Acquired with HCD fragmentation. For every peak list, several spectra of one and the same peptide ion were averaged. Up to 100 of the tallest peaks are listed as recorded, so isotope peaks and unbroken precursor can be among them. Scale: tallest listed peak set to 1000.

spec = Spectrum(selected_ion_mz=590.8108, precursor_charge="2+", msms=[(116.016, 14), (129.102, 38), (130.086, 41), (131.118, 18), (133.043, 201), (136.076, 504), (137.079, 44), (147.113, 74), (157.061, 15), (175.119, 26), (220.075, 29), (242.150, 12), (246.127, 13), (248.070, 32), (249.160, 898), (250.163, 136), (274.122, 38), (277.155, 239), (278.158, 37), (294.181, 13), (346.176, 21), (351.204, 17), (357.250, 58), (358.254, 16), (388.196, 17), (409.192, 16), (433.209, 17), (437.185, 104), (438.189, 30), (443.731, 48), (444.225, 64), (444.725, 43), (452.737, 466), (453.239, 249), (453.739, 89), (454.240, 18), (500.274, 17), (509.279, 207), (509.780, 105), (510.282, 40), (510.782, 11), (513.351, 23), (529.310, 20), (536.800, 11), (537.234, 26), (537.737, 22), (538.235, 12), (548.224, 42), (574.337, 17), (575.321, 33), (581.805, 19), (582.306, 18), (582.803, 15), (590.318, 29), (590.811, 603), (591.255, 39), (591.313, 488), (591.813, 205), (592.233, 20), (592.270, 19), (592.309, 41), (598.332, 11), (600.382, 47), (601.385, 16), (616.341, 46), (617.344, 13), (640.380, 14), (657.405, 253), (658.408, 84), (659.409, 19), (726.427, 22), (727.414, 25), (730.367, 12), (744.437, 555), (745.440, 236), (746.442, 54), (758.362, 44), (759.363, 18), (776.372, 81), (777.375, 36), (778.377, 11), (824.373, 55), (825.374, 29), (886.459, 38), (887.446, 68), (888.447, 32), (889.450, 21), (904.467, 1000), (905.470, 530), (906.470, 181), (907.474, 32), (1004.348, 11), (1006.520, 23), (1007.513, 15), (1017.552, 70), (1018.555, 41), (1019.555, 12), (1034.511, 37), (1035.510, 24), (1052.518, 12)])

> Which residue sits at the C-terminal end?
Lysine (K)

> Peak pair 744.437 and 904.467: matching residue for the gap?
Measured gap 160.030 versus residue mass 160.031: a match to cysteine (C) with carbamidomethylation.

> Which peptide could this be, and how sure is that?
YLC[Carbamidomethyl]SGSRPLK (confidence 0.99)

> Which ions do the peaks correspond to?
y8 (904.467), a2 (249.160), precursor(2+) (590.811), y7 (744.437), y8 M+1 (905.470), imm Y (136.076), precursor(2+) M+1 (591.313), y8(2+) (452.737), y6 (657.405), y8(2+) M+1 (453.239), b2 (277.155), y7 M+1 (745.440), y9(2+) (509.279), precursor(2+) M+2 (591.813), imm C(cam) (133.043), y8 M+2 (906.470), a2 M+1 (250.163), y9(2+) M+1 (509.780), b3 (437.185), y8(2+) M+2 (453.739), y6 M+1 (658.408), y1 (147.113), y9 (1017.552), y8-NH3 (887.446), y8-NH3(2+) (444.225), y3 (357.250), b7 (824.373), y7 M+2 (746.442), y8-H2O(2+) (443.731), y5 (600.382), imm Y M+1 (137.079), y8-NH3(2+) M+1 (444.725), precursor(2+) M+3 (592.309), y9 M+1 (1018.555), y1-NH3 (130.086), y9(2+) M+2 (510.282), y8-H2O (886.459), internal LC[Carbamidomethyl] (274.122), y1-H2O (129.102), b2 M+1 (278.158), b9 (1034.511), y8-NH3 M+1 (888.447), y8 M+3 (907.474), internal C[Carbamidomethyl]S (248.070), b3 M+1 (438.189), b7 M+1 (825.374), internal C[Carbamidomethyl]S-CO (220.075), y7-NH3 (727.414), b9 M+1 (1035.510), a9 (1006.520), y4 (513.351), y7-H2O (726.427), y8-NH3 M+2 (889.450), precursor-H2O(2+) (581.805), y6 M+2 (659.409), precursor-H2O(2+) M+1 (582.306), y8(2+) M+3 (454.240), internal SGSR (388.196), y9-H2O(2+) (500.274), a3 (409.192), y3 M+1 (358.254), y5 M+1 (601.385), a9 M+1 (1007.513), precursor-H2O(2+) M+2 (582.803), y6-NH3 (640.380), internal LC[Carbamidomethyl]-CO (246.127), y9 M+2 (1019.555), y9(2+) M+3 (510.782)

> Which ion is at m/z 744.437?
You are looking at y7 at m/z 744.437, which corresponds to the last 7 residues (SGSRPLK), charge 1+.

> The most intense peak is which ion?
What appears at m/z 904.467 is y8, namely the last 8 residues (CSGSRPLK), charge 1+.